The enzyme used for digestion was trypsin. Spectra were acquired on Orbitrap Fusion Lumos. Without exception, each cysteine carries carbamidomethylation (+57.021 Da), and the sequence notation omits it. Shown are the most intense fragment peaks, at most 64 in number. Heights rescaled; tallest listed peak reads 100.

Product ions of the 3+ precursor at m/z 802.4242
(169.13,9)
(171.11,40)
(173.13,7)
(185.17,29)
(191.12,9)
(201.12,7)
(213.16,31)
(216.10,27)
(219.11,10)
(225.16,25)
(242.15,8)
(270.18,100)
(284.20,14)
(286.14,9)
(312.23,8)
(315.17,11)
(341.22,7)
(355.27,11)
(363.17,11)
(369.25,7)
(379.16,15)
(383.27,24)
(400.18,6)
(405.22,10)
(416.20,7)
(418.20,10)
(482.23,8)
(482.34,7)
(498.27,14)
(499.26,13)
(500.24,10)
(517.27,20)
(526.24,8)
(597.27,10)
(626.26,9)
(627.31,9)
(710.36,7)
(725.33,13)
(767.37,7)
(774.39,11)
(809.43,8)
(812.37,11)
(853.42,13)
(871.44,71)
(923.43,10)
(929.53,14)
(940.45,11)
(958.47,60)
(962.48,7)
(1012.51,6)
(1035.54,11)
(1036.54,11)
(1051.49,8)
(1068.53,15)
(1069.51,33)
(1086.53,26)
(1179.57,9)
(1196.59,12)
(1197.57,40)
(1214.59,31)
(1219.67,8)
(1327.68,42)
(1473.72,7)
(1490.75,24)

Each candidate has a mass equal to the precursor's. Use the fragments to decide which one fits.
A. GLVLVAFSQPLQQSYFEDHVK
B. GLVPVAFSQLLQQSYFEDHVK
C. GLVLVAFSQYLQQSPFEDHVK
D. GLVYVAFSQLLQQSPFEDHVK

It is C, GLVLVAFSQYLQQSPFEDHVK.

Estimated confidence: 99%
Fragment matches:
y4	498.27
y5	627.31
y6	774.39
y7	871.44
y8	958.47
y9	1086.53
y10	1214.59
y11	1327.68
y12	1490.75
y14++	853.42
y16++	962.48
b2	171.11
b3	270.18
b4	383.27
b5	482.34
y8-H2O	940.45
y9-H2O	1068.53
y9-NH3	1069.51
y10-H2O	1196.59
y10-NH3	1197.57
y12-NH3	1473.72
a4	355.27
internal LV-CO	185.17
internal AF-CO	191.12
internal LV	213.16
internal SQ	216.10
internal AF	219.11
internal LQ	242.15
internal LVA	284.20
internal VLV	312.23
internal FSQ	363.17
internal SQY	379.16
internal QYL	405.22
internal FSQY	526.24
internal PFEDH	626.26
internal PFEDHV	725.33